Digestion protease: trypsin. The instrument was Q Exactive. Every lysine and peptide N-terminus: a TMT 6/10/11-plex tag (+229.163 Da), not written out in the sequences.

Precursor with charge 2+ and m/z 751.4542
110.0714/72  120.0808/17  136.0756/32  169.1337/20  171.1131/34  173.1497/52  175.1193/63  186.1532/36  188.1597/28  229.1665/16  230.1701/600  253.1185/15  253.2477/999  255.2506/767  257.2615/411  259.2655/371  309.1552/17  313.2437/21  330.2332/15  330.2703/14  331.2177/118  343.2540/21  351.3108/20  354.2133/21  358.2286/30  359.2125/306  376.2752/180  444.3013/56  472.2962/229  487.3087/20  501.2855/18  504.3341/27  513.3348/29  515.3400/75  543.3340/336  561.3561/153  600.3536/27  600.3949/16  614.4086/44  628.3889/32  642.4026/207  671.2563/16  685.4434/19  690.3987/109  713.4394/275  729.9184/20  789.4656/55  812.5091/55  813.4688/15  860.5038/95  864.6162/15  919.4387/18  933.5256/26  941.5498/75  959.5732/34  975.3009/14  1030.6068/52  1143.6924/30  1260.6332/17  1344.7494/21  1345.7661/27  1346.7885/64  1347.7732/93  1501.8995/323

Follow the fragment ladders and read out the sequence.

For the precursor at m/z 751.4542 in charge state 2+, the neutral mass is 1500.894 Da.

y series, C-terminal end first, starting from the mass of water plus a proton (19.018):
y1 376.2752: +357.2574 = K(+229.16)
y2 504.3341: +128.0589 = Q
y3 561.3561: +57.0220 = G
y4 690.3987: +129.0426 = E
y5 789.4656: +99.0669 = V
y6 860.5038: +71.0382 = A
y7 959.5732: +99.0694 = V
y8 1030.6068: +71.0336 = A
y9 1143.6924: +113.0856 = L/I
Gap from the last y ion to MH+: 358.21 = E with the terminal +229.16

b ladder as read from the N-terminus, with a proton (1.007) as the base:
b1 359.2125: +358.2052 = E with the terminal +229.16
b2 472.2962: +113.0837 = L/I
b3 543.3340: +71.0378 = A
b4 642.4026: +99.0686 = V
b5 713.4394: +71.0368 = A
b6 812.5091: +99.0697 = V
b7 941.5498: +129.0407 = E
Last b ion to whole peptide (MH+, less water): 542.34 = an unresolved gap

The peptide in the match is ELAVAVEGQK, at 1500.892 Da by calculation. The steps do not tell L from I, so the letters chosen there are not shown by the ladders.

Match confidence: 0.99
Peak labels: y1 = 376.2752, y2 = 504.3341, y3 = 561.3561, y4 = 690.3987, y5 = 789.4656, y6 = 860.5038, y7 = 959.5732, y8 = 1030.6068, y9 = 1143.6924, b1 = 359.2125, b2 = 472.2962, b3 = 543.3340, b4 = 642.4026, b5 = 713.4394, b6 = 812.5091, b7 = 941.5498, y2-NH3 = 487.3087, a1 = 331.2177, a2 = 444.3013, a3 = 515.3400, a4 = 614.4086, a5 = 685.4434, precursor = 1501.8995, whole tag = 230.1701